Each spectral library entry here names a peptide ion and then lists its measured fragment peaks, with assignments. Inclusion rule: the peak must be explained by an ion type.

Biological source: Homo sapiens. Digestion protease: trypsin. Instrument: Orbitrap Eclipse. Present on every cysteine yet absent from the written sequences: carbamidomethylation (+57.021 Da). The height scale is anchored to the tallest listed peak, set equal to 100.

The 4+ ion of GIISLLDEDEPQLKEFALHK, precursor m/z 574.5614
171.113 13 b(2)
173.128 45 int(IS-CO)
183.113 4 int(IS-H2O)
199.181 10 int(II-CO)
201.123 36 int(IS)
217.082 9 int(DE-CO)
226.119 7 int(PQ)
227.176 4 int(II)
229.118 7 int(LD)
245.077 15 int(DE)
266.161 6 y(2)-H2O
284.172 15 y(2)
284.197 12 b(3)
296.197 25 int(IIS-H2O)
314.207 11 int(IIS)
353.218 23 b(4)-H2O
360.104 7 int(DED)
371.229 12 b(4)
397.256 4 y(3)
404.236 10 y(10)+++
427.292 5 int(IISL)
429.234 9 int(SLLD)
456.318 5 a(5)
466.303 17 b(5)-H2O
484.313 11 b(5)
548.319 4 y(9)-H2O++
566.950 6 y(14)+++
596.845 6 y(10)-H2O++
604.644 16 y(15)+++
605.851 67 y(10)++
615.361 7 y(5)
642.338 12 y(16)+++
661.367 20 y(11)-H2O++
670.372 19 y(11)++
671.350 9 y(17)+++
671.683 20 y(17)+++ M+1
709.044 29 y(18)+++
709.378 44 y(18)+++ M+1
718.880 5 y(12)-H2O++
727.885 46 y(12)++
744.404 9 y(6)
783.401 14 y(13)-H2O++
792.406 40 y(13)++
840.914 11 y(14)-H2O++
849.920 100 y(14)++
872.498 9 y(7)
897.457 9 y(15)-H2O++
906.462 56 y(15)++
963.004 17 y(16)++
963.505 25 y(16)++ M+1
985.582 8 y(8)
998.015 4 b(18)-NH3++
1210.693 15 y(10)
ID confidence: 99%